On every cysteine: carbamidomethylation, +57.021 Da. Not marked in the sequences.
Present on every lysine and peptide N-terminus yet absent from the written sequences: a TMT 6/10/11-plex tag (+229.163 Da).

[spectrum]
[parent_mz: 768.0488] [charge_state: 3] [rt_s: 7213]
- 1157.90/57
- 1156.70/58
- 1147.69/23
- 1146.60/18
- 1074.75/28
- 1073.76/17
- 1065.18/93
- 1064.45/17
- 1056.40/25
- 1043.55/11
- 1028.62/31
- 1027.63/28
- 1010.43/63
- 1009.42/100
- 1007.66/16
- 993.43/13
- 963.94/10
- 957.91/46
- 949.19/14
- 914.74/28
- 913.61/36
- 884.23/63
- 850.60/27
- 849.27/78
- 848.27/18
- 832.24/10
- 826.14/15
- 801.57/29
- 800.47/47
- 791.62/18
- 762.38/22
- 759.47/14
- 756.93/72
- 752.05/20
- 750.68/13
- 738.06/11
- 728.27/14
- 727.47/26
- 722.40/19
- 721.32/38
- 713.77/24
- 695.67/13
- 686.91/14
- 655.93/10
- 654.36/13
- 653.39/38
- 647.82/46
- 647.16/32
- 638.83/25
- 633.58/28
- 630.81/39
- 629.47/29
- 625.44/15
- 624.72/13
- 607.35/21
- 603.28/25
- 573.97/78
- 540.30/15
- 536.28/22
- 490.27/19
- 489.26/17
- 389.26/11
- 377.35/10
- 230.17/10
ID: FYIFLNEHCQNAFVDR
Probability correct: 99%
Other candidates: none close
Theoretical neutral mass: 2301.1204 Da | Share of listed intensity explained: 56% | Bond coverage: 14 of 15 | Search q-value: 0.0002 | Protein match: Exosome complex exonuclease RRP44 (PAPYR_4419, A0ABQ8ULG3) | Position in protein: 118-133 | Organism: Paratrimastix pyriformis | Neutral mass: 2301.125 Da
Explained peaks:
mz,ion
389.26,y3
536.28,y4
540.30,b2
573.97,y9++
607.35,y5
625.44,a3
629.47,y10-H2O++
647.82,b8++
653.39,b3
654.36,b3 isotope
721.32,y6
722.40,y6 isotope
727.47,b9++
752.05,y12++
762.38,precursor-H2O+++
791.62,b10++
800.47,b4
801.57,b4 isotope
848.27,b11++
849.27,y7
884.23,b12++
913.61,b5
957.91,b13++
963.94,y15++
1009.42,y8
1010.43,y8 isotope
1027.63,b6
1064.45,b15++
1146.60,y9
1156.70,b7

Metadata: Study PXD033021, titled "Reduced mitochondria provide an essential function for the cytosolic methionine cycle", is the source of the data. The analysed material came from Paratrimastix pyriformis. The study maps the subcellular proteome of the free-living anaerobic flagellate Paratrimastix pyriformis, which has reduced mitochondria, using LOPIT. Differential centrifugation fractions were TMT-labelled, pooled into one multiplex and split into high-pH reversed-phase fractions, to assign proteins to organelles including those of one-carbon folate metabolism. Conditions of this sample: material: cells; tmt channels: differential centrifugation subcellular fractions (LOPIT). Digested with trypsin. Instrument: Orbitrap Fusion, CID. The fragment scans are low resolution (about ±0.5 m/z).